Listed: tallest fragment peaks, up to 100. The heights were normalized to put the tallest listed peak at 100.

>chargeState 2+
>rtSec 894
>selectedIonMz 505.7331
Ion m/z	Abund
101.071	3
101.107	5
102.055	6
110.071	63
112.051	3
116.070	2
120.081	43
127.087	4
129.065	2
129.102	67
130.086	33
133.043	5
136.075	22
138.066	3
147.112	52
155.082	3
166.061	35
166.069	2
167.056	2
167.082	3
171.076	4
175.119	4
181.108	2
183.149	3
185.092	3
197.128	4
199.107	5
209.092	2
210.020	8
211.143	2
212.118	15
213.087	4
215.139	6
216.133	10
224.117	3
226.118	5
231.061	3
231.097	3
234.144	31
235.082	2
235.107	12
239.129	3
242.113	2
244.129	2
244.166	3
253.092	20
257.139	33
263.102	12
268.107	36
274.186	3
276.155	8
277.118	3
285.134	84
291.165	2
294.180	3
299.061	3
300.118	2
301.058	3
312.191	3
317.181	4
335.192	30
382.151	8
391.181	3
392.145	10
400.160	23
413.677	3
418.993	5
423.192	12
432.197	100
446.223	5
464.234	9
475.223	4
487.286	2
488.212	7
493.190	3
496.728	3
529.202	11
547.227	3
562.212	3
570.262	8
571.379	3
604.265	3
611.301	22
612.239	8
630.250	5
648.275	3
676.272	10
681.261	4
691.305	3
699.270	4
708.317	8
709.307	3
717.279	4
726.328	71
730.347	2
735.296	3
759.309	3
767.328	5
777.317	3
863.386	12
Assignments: 101.107 imm(K), 102.055 imm(E), 110.071 imm(H), 120.081 imm(F), 129.102 y1-H2O, 130.086 y1-NH3, 147.112 y1, 213.087 internal ET-H2O, 216.133 y2-H2O, 231.097 internal ET, 234.144 y2, 235.107 internal DF-CO, 253.092 internal HD, 257.139 a2, 263.102 internal DF, 277.118 internal FE, 285.134 b2, 317.181 y3-H2O, 335.192 y3, 382.151 b3-H2O, 392.145 internal DFE, 400.160 b3, 423.192 y7-H2O²⁺, 432.197 y7²⁺, 446.223 y4-H2O, 464.234 y4, 493.190 internal DFET, 496.728 precursor-H2O²⁺, 529.202 internal HDFE, 547.227 b4, 611.301 y5, 648.275 a5, 676.272 b5, 708.317 y6-H2O, 709.307 y6-NH3, 726.328 y6, 759.309 b6-H2O, 777.317 b6, 863.386 y7
Peptide call: FHDFETSK
Posterior probability: 99%
Modified residues: none | Calculated monoisotopic mass: 1009.4505 Da | Mass error: +1.1 ppm | Intensity explained: 73% | Bonds covered: 7 of 7 | From protein: Major antigen-like (LOC116302485, A0A6P8ILG1) | Protein positions: 2479-2486 | Stretches of unproven order: none

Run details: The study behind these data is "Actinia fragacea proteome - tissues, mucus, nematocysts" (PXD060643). The sample comes from Actinia fragacea. Conditions of this sample: extract: SDT buffer protein extract, trypsin digest. Digest: trypsin. The mass spectrometer was Q Exactive HF.